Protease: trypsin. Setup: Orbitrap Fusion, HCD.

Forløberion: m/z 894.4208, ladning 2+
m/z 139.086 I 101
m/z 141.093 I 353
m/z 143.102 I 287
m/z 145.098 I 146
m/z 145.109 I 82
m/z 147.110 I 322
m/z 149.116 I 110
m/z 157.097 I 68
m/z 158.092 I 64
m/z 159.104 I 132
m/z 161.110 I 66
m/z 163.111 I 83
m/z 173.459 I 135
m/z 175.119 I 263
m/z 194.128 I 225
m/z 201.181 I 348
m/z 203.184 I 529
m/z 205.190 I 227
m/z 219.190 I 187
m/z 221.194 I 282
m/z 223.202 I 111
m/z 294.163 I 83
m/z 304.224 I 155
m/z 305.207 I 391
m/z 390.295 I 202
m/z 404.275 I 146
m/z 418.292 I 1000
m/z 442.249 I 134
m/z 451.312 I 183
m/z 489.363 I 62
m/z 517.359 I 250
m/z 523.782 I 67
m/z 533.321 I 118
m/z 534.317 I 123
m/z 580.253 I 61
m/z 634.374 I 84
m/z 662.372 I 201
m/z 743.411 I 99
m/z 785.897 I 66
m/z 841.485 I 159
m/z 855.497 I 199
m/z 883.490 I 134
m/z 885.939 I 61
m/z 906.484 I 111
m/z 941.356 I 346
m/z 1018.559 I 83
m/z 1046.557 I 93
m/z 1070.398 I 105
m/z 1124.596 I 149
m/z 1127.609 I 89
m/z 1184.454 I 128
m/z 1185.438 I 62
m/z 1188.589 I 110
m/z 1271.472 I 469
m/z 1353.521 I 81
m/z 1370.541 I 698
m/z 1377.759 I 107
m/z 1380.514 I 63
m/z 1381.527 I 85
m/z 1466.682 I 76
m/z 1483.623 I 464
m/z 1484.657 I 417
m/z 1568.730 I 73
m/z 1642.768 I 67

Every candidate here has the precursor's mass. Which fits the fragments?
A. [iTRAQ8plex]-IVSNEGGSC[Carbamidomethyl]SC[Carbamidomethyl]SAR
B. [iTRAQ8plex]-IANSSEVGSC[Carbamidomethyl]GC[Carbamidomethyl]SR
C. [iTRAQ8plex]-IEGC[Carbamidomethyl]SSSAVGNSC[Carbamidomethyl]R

Answer: A, [iTRAQ8plex]-IVSNEGGSC[Carbamidomethyl]SC[Carbamidomethyl]SAR.

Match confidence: 0.99
Fragment ions:
175.119: y1
580.253: y5
941.356: y9
1070.398: y10
1184.454: y11
1271.472: y12
1370.541: y13
418.292: b1
517.359: b2
158.092: y1-NH3
1353.521: y13-NH3
390.295: a1
489.363: a2